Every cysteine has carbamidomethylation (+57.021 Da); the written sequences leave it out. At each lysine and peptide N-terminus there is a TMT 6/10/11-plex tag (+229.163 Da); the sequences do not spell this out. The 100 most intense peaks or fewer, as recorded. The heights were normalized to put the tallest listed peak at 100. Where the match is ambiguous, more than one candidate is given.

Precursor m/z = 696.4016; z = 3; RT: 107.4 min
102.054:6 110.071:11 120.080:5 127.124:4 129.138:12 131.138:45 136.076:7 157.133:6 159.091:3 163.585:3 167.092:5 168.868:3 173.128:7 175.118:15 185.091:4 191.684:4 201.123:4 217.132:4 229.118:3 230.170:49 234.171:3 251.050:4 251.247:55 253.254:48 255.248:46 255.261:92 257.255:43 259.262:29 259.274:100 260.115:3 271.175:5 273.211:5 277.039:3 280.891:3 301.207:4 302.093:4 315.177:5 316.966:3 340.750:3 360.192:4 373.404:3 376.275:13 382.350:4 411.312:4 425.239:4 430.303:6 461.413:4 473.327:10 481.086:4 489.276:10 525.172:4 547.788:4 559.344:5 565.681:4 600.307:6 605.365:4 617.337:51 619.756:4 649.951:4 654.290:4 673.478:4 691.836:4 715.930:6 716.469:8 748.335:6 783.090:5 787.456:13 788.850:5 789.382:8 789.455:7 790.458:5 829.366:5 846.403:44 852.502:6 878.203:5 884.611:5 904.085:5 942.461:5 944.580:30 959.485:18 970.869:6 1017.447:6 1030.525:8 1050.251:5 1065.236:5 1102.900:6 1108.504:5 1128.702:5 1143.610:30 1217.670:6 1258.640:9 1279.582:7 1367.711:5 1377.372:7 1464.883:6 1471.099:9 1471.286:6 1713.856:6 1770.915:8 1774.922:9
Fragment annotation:
y1: 175.118
y5: 489.276
y6: 617.337
y8: 789.382
y9: 846.403
y10: 959.485
y11: 1030.525
y12: 1143.610
y13: 1258.640
b2: 716.469
b4: 944.580
b6: 1128.702
y2-NH3: 271.175
y6-NH3: 600.307
y10-NH3: 942.461
Imm-E: 102.054
intact tag: 230.170
tag reporter: 127.124
tag reporter: 129.138
tag reporter: 131.138
Ranked matches:
#1 KEIDLAIGGDQGGSIR - 99%
Monoisotopic mass: 2086.1788 Da | Matched intensity: 32% | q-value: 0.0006 | Neutral mass: 2086.183 Da

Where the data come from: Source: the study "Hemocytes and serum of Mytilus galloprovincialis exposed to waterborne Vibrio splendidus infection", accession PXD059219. Sampled organism(s): Mytilus galloprovincialis. Recorded for this sample: run type: fraction series; material: hemocytes; tmt mix: 5 control and 5 Vibrio splendidus infected pools; fraction: high pH fraction 5. For digestion, trypsin was used. Data acquired on LTQ Orbitrap Elite.